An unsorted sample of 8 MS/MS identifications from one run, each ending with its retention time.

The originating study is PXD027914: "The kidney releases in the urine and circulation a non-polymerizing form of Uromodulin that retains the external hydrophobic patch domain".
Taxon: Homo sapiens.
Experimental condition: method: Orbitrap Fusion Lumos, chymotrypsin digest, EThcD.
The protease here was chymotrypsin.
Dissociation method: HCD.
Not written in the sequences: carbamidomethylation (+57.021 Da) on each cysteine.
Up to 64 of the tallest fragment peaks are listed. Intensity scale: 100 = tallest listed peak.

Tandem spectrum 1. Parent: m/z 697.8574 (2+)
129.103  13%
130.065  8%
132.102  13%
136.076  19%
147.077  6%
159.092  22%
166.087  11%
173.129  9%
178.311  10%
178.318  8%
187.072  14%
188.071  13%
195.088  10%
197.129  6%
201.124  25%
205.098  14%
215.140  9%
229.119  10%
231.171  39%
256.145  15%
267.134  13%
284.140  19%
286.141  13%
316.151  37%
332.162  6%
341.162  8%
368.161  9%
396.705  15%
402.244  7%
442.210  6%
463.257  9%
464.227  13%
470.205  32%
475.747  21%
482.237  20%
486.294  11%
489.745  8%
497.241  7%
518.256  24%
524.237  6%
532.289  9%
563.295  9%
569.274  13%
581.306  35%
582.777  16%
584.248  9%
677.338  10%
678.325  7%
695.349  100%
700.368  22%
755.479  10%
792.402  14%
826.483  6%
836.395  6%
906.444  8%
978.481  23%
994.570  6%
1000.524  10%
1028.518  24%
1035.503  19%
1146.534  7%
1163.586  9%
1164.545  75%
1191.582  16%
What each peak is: y1 = 132.102 | y2 = 231.171 | y6 = 700.368 | b2 = 195.088 | b5 = 482.237 | b6 = 581.306 | b7 = 695.349 | b8 = 792.402 | b8^2 = 396.705 | b9 = 978.481 | b9^2 = 489.745 | b10 = 1035.503 | b10^2 = 518.256 | b11 = 1164.545 | b11^2 = 582.777 | b5-H2O = 464.227 | b6-H2O = 563.295 | b7-H2O = 677.338 | b7-NH3 = 678.325 | b11-H2O = 1146.534 | internal TV-CO = 173.129 | internal GE = 187.072 | internal TV = 201.124 | internal EV = 229.119 | internal PW-CO = 256.145 | internal PW = 284.140 | internal GEV = 286.141 | internal PWG = 341.162 | internal PWGE = 470.205 | internal PWGEV = 569.274 | imm. W = 159.092
ID: GHSTVVNPWGEVL
Match probability: 99%
RT (min): 94.1

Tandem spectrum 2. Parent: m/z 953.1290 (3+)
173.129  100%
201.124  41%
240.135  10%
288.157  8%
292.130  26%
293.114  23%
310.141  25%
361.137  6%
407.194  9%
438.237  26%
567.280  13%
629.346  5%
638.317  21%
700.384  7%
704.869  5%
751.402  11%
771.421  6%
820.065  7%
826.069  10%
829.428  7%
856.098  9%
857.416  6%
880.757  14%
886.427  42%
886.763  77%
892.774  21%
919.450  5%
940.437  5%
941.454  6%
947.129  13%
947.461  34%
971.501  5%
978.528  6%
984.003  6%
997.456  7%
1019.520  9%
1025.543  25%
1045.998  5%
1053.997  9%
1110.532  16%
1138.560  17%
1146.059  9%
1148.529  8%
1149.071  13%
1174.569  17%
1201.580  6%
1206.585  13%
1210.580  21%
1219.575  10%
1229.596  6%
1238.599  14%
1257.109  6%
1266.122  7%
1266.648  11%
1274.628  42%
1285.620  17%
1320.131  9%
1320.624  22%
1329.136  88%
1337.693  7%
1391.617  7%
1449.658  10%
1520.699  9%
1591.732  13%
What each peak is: y2 = 310.141 | y3 = 438.237 | y4 = 567.280 | y5 = 638.317 | y6 = 751.402 | y8 = 978.528 | y9 = 1138.560 | y10 = 1266.648 | y11 = 1337.693 | y12^2 = 704.869 | y17^2 = 984.003 | y18^2 = 1019.520 | y20^2 = 1149.071 | y21^2 = 1206.585 | y22^2 = 1257.109 | y23^2 = 1285.620 | y23^3 = 857.416 | y24^2 = 1329.136 | y24^3 = 886.427 | y25^3 = 919.450 | b2 = 201.124 | b3 = 288.157 | b11 = 1148.529 | b12 = 1219.575 | b13 = 1320.624 | b14 = 1449.658 | b15 = 1520.699 | b16 = 1591.732 | b18^2 = 940.437 | b19^2 = 997.456 | b20^2 = 1053.997 | b21^2 = 1110.532 | b22^2 = 1146.059 | b23^2 = 1210.580 | b24^2 = 1274.628 | y2-H2O = 292.130 | y2-NH3 = 293.114 | y24-H2O^2 = 1320.131 | b23-H2O^2 = 1201.580 | b24-NH3^2 = 1266.122 | a2 = 173.129 | precursor-H2O^3 = 947.129 | precursor-NH3^3 = 947.461 | internal SGTD = 361.137 | y24^3+i = 886.763
ID: TVSGTDCVAKEATEAAKCNLLAEKQY
Match probability: 99%
RT (min): 80.1

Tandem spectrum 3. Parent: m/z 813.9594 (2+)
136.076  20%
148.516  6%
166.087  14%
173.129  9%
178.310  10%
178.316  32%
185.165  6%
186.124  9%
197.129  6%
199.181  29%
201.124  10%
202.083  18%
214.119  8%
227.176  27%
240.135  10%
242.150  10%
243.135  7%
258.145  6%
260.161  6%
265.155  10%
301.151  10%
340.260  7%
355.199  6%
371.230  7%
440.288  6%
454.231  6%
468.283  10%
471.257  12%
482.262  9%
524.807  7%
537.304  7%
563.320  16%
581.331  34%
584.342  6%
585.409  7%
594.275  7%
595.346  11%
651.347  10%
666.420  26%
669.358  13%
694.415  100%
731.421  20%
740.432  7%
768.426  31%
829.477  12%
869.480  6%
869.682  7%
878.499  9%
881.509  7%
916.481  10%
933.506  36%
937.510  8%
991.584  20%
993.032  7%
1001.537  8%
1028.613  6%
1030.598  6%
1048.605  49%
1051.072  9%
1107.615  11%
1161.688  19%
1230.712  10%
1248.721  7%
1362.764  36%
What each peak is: y1 = 166.087 | y2 = 265.155 | y9 = 933.506 | b4 = 482.262 | b5 = 581.331 | b6 = 694.415 | b8 = 878.499 | b9 = 991.584 | b10 = 1048.605 | b10^2 = 524.807 | b11 = 1161.688 | b12 = 1248.721 | b13 = 1362.764 | b14^2 = 731.421 | y9-NH3 = 916.481 | b5-H2O = 563.320 | b10-H2O = 1030.598 | b12-H2O = 1230.712 | a2 = 197.129 | a6 = 666.420 | internal SL-CO = 173.129 | internal NV-CO = 186.124 | internal SL = 201.124 | internal SN = 202.083 | internal NV = 214.119 | internal EK-H2O = 240.135 | internal LE = 243.135 | internal EK = 258.145 | internal SNV = 301.151 | internal PSLG = 355.199 | internal LEK = 371.230 | internal PSLGI = 468.283
ID: (pyro)-QLEKVLPSLGISNVF
Match probability: 99%
RT (min): 166.4

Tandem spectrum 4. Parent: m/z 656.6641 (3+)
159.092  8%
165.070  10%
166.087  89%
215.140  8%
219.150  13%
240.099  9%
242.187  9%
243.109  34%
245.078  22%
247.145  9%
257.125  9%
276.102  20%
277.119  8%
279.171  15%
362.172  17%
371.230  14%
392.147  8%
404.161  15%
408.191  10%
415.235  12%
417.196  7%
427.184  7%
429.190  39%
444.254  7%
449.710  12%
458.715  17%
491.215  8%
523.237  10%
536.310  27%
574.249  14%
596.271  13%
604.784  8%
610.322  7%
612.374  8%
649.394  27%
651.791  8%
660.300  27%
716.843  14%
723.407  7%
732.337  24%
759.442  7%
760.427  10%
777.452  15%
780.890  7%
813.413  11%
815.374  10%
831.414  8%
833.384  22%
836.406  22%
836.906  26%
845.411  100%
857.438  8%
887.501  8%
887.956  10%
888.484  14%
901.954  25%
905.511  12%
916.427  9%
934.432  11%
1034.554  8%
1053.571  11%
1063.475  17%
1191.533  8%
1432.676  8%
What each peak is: y1 = 166.087 | y2 = 279.171 | y4 = 536.310 | y5 = 649.394 | y6 = 777.452 | y7 = 905.511 | y8 = 1034.554 | b2 = 276.102 | b3 = 404.161 | b6 = 732.337 | b7 = 833.384 | b7^2 = 417.196 | b8 = 934.432 | b9 = 1063.475 | b10 = 1191.533 | b10^2 = 596.271 | b11^2 = 660.300 | b12 = 1432.676 | b12^2 = 716.843 | b13^2 = 780.890 | b14^2 = 845.411 | b15^2 = 901.954 | y6-H2O = 759.442 | y6-NH3 = 760.427 | y7-H2O = 887.501 | y7-NH3 = 888.484 | y7-H2O^2 = 444.254 | y10-NH3^2 = 610.322 | b7-H2O = 815.374 | b7-H2O^2 = 408.191 | b8-H2O = 916.427 | b8-H2O^2 = 458.715 | b9-H2O^2 = 523.237 | b11-NH3^2 = 651.791 | b14-H2O^2 = 836.406 | b14-NH3^2 = 836.906 | internal LK = 242.187 | internal QQ = 257.125 | internal LKE = 371.230
ID: M(ox)QQKEATTEQQLKELF
Match probability: 99%
RT (min): 64.2

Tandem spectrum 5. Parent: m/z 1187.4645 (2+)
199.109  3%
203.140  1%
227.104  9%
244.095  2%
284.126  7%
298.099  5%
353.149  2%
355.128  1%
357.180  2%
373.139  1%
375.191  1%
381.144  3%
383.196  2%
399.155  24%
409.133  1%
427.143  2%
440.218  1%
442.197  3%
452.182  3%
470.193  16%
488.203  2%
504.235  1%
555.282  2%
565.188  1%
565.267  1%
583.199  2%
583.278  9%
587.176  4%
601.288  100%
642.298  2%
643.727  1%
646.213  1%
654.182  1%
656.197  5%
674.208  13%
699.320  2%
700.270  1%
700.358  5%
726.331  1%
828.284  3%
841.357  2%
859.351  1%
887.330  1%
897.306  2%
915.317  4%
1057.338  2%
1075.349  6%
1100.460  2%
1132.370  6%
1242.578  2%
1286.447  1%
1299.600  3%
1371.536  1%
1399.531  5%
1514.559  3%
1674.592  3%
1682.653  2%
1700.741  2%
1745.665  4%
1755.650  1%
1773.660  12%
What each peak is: y2 = 203.140 | y4 = 375.191 | y5 = 504.235 | y6 = 601.288 | y7 = 700.358 | y12 = 1242.578 | y13 = 1299.600 | y17 = 1700.741 | b2 = 298.099 | b3 = 427.143 | b4 = 587.176 | b5 = 674.208 | b7 = 828.284 | b8 = 915.317 | b9 = 1075.349 | b10 = 1132.370 | b12 = 1286.447 | b12^2 = 643.727 | b13 = 1399.531 | b13^2 = 700.270 | b14 = 1514.559 | b15 = 1674.592 | b16 = 1773.660 | b16^2 = 887.330 | y4-H2O = 357.180 | y6-H2O = 583.278 | b3-H2O = 409.133 | b5-H2O = 656.197 | b8-H2O = 897.306 | b9-H2O = 1057.338 | b16-H2O = 1755.650 | a5 = 646.213 | a13 = 1371.536 | a16 = 1745.665 | internal PE-CO = 199.109 | internal PE = 227.104 | internal GDA = 244.095 | internal PEG = 284.126 | internal EGDA = 373.139 | internal PGLD = 383.196 | internal PEGD = 399.155 | internal PEGDA = 470.193 | internal PGLDCV = 642.298
ID: HCECSPGSCGPGLDCVPEGDAL
Match probability: 99%
RT (min): 73.9

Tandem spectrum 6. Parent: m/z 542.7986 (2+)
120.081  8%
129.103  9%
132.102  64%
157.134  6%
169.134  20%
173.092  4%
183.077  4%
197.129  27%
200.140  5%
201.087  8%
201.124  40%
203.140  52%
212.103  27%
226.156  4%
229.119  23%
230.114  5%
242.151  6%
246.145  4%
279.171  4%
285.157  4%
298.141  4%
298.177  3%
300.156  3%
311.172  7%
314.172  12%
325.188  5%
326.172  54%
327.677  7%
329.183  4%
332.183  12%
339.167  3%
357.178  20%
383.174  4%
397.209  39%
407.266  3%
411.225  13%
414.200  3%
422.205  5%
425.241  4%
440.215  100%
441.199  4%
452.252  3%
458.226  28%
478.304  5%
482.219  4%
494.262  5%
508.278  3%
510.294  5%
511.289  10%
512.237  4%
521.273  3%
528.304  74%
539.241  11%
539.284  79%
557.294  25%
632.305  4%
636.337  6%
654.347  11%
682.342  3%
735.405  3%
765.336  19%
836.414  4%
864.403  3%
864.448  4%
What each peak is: y1 = 132.102 | y2 = 203.140 | y3 = 332.183 | y5 = 528.304 | b2 = 229.119 | b3 = 357.178 | b4 = 458.226 | b5 = 557.294 | b6 = 654.347 | y3-H2O = 314.172 | y5-H2O = 510.294 | b3-H2O = 339.167 | b4-H2O = 440.215 | b4-NH3 = 441.199 | b5-H2O = 539.284 | b6-H2O = 636.337 | b7-H2O = 735.405 | b8-H2O = 864.448 | a2 = 201.124 | a3 = 329.183 | internal VP-CO = 169.134 | internal EA-CO = 173.092 | internal EA-H2O = 183.077 | internal VP = 197.129 | internal EA = 201.087 | internal QT-H2O = 212.103 | internal QT = 230.114 | internal LQ = 242.151 | internal TVP = 298.177 | internal VEA = 300.156 | internal PVE = 326.172 | internal PVEA = 397.209 | internal VPVE = 425.241
ID: DLQTVPVEAL
Match probability: 99%
Looks chimeric with: HCALGPEVANVAKFL/3 at m/z 542.62, with y2 = 279.171 | y3 = 407.266 | y4 = 478.304 | b4 = 482.219 | b5 = 539.241 | b7 = 765.336 | b8 = 864.403
RT (min): 102.2

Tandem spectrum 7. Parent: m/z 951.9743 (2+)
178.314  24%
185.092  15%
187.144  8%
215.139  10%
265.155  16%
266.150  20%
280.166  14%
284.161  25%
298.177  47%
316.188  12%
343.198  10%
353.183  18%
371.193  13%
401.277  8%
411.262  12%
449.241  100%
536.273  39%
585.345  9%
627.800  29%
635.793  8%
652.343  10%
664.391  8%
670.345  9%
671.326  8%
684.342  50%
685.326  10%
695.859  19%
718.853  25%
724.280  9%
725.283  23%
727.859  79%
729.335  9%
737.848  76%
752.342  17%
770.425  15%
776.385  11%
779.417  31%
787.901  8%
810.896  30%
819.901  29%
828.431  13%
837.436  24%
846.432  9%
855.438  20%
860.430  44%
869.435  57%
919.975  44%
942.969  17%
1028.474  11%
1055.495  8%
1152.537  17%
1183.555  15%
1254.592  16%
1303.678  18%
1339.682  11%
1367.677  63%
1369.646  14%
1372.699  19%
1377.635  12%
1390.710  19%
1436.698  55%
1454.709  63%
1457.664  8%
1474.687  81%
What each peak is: y2 = 265.155 | y4 = 449.241 | y5 = 536.273 | b5 = 664.391 | b6 = 779.417 | b8 = 1055.495 | b9 = 1183.555 | b10 = 1254.592 | b10^2 = 627.800 | b11 = 1367.677 | b11^2 = 684.342 | b12 = 1454.709 | b12^2 = 727.859 | b13^2 = 776.385 | b14^2 = 819.901 | b15^2 = 869.435 | b11-CH4SO = 1303.678 | b12-CH4SO = 1390.710 | b12-H2O = 1436.698 | b12-H2O^2 = 718.853 | b14-H2O^2 = 810.896 | b15-H2O^2 = 860.430 | a11 = 1339.682 | precursor-CH4SO^2 = 919.975 | precursor-H2O^2 = 942.969 | internal SP = 185.092 | internal PSV-H2O = 266.150 | internal LSP-H2O = 280.166 | internal PSV = 284.161 | internal LSP = 298.177 | internal SPSV = 371.193
ID: KHRLEDM(ox)EQALSPSVF
Match probability: 99%
RT (min): 49.7

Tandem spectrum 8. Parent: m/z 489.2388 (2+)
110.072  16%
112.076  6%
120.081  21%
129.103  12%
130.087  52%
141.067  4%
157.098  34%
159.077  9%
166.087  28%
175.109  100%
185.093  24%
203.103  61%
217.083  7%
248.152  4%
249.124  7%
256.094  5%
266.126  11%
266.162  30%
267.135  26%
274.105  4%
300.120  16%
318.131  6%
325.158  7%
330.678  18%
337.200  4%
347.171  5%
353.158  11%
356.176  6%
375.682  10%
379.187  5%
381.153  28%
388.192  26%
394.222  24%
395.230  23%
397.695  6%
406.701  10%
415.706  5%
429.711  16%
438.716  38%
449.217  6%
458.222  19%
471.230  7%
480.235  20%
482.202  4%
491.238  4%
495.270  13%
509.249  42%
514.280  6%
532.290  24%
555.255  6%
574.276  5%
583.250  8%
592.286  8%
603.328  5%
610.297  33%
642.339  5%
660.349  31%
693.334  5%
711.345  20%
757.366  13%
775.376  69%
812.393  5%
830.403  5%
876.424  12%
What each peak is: y1 = 166.087 | y2 = 267.135 | y3 = 395.230 | y4 = 532.290 | y5 = 603.328 | y6 = 660.349 | y6^2 = 330.678 | y7 = 775.376 | y7^2 = 388.192 | y8 = 876.424 | y8^2 = 438.716 | b2 = 203.103 | b3 = 318.131 | b6 = 583.250 | b7 = 711.345 | b7^2 = 356.176 | b8 = 812.393 | b8^2 = 406.701 | y2-H2O = 249.124 | y4-H2O = 514.280 | y6-H2O = 642.339 | y7-H2O = 757.366 | y7-H2O^2 = 379.187 | y8-H2O^2 = 429.711 | b2-H2O = 185.093 | b3-H2O = 300.120 | b7-H2O = 693.334 | b7-H2O^2 = 347.171 | b8-H2O^2 = 397.695 | a2 = 175.109 | a6 = 555.255 | precursor-H2O^2 = 480.235 | internal TD = 217.083 | internal TDG-H2O = 256.094 | internal GAH = 266.126 | internal HK = 266.162 | internal TDG = 274.105 | internal AHK = 337.200 | internal DGAH = 381.153 | internal GAHK = 394.222 | imm. H = 110.072 | imm. F = 120.081
ID: TTDGAHKTF
Match probability: 99%
RT (min): 6.3